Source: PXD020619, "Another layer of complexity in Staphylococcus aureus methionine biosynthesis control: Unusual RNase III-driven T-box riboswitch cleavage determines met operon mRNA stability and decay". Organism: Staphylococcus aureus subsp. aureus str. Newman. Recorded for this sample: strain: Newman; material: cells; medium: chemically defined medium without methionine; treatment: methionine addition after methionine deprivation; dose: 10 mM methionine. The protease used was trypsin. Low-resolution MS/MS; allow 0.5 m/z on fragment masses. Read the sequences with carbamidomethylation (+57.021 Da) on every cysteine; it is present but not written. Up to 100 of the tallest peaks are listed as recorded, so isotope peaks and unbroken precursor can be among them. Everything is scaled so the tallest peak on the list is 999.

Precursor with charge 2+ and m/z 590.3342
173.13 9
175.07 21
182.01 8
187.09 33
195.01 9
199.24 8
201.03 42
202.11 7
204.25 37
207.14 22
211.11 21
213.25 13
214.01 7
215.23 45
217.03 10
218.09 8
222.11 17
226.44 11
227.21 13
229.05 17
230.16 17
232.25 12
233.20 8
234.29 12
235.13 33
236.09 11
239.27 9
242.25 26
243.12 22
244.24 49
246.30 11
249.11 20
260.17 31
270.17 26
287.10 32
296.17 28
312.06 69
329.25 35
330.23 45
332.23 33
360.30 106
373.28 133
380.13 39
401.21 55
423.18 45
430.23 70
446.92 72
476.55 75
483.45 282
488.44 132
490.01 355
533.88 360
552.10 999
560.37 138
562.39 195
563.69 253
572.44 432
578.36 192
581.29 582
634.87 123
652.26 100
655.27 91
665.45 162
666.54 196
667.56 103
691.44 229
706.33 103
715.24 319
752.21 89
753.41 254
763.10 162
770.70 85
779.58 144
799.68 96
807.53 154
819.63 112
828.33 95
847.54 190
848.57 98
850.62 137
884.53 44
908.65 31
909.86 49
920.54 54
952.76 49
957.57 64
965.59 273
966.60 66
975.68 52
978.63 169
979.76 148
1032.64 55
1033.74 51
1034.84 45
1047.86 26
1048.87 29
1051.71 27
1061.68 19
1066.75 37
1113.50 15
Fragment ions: b2 (215.23), y2-18 (242.25), y2 (260.17), b3 (330.23), a4 or y3 (373.28), b4 (401.21), y8^2 (483.45), y4 (488.44), y9^2 (533.88), parent-18^2 (581.29), y6 (779.58), b7 (807.53), y7 (850.62), b8 (920.54), y8 (965.59), y8 M+1 (966.60), y9 (1066.75)
Leading candidate: LTDAYKDLLK (0.99)
Monoisotopic mass: 1178.6547 Da | Mass error: -0.7 ppm | Matched intensity: 26% | Bond coverage: 7 of 9 | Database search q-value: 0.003 | Source protein: Foldase protein PrsA (prsA, A6QI23) | Location: 272-281 | Species: Staphylococcus aureus | Termini: one end was not made by the enzyme | Order not fixed by the main ion series: Y5-K6, L9-K10